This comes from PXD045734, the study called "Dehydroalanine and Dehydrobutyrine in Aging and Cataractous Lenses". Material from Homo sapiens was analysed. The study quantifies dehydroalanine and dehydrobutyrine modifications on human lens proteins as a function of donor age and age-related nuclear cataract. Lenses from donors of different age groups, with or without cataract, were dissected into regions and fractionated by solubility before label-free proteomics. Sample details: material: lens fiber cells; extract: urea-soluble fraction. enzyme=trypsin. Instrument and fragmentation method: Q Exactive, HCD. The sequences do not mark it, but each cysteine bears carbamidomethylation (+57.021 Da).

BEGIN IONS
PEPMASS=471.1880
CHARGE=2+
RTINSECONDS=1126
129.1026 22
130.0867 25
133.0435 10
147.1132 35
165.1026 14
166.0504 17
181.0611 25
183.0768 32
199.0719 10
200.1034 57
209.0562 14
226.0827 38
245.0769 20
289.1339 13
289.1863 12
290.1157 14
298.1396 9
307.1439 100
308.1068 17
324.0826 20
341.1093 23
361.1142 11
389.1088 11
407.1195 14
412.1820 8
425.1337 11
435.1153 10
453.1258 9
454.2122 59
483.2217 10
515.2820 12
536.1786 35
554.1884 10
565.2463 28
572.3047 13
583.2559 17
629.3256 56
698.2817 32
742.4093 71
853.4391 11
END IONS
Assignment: ENDEFCK 0.99
Mods: only the fixed ones
Precursor mass error: +1.9 ppm
Share of listed intensity explained: 44%
Bond coverage: 5 of 6
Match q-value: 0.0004
Species: Homo sapiens
Matched peaks: 147.1132 (y1) | 307.1439 (y2) | 454.2122 (y3) | 583.2559 (y4) | 698.2817 (y5) | 129.1026 (y1-H2O) | 130.0867 (y1-NH3) | 289.1339 (y2-H2O) | 290.1157 (y2-NH3) | 565.2463 (y4-H2O) | 226.0827 (b2-H2O) | 341.1093 (b3-H2O) | 133.0435 (imm C(cam))
Further peaks fit a co-eluting peptide: AQLGGPEAAK (2+), giving 200.1034 (b2) | 289.1863 (y3) | 515.2820 (y5) | 572.3047 (y6) | 629.3256 (y7) | 742.4093 (y8)